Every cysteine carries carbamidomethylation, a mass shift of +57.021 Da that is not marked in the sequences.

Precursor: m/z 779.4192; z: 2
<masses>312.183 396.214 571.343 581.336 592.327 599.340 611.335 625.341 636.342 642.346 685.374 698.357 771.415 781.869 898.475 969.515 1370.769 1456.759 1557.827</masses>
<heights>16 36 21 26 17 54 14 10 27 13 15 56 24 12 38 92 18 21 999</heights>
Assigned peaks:
- 312.183: y2 +HR
- 611.335: y5 +LAD
- 698.357: y6 +S
- 898.475: y8 +SL
- 969.515: y9 +A
- 592.327: y10^2+ +K[hydroxyisobutyryl]
- 685.374: y12^2+ +VS
- 1456.759: y13 +S
- 642.346: b6-H2O
- 1557.827: precursor
Best hit: TSVSK[hydroxyisobutyryl]ASLSLADHR (90%)
Theoretical neutral mass: 1556.8158 Da | Precursor mass error: +5.1 ppm | Bonds covered: 8 of 13 | Neutral mass: 1556.824 Da | Peptide ends: one end was not made by the enzyme

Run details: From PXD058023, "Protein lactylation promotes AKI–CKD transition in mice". Sample species: Mus musculus. Peptides were produced with trypsin as the protease. The measurements were made on timsTOF Pro. Note that fragments of known charge are reported as if singly charged.